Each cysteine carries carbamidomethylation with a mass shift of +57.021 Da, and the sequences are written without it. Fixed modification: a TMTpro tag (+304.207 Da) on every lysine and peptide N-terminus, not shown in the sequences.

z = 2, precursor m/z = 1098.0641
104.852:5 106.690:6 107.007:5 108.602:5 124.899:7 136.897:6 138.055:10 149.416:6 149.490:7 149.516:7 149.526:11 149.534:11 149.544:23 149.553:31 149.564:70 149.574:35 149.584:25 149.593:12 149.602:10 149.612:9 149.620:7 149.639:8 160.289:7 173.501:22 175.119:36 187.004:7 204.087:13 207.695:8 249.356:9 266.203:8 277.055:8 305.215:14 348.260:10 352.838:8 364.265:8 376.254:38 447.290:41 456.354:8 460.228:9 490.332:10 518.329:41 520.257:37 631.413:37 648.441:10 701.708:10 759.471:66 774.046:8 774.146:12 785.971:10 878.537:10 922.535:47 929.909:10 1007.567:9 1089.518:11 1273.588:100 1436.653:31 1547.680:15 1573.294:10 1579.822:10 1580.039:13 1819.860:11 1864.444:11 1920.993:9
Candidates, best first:
1. AAALQYPSPSAAQDMVDR (secure, 99%)
PTMs: only the fixed ones; Formula: C88[13C]7H152N24[15N]2O31S; Bond coverage: 8 of 17; Species: Mus musculus; Stretches of unproven order: P7-D14, M15-D17
Peaks accounted for: 175.119 = y1; 305.215 = cleaved tag; 348.260 = a1; 376.254 = b1; 447.290 = b2; 490.332 = a3; 518.329 = b3; 520.257 = y4; 631.413 = b4; 759.471 = b5; 922.535 = b6; 1273.588 = y12; 1436.653 = y13; 1547.680 = y14-NH3; 1819.860 = y17

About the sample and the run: The sample was taken from Mus musculus. The digesting enzyme was trypsin. MS/MS on Orbitrap Fusion, fragmentation by HCD.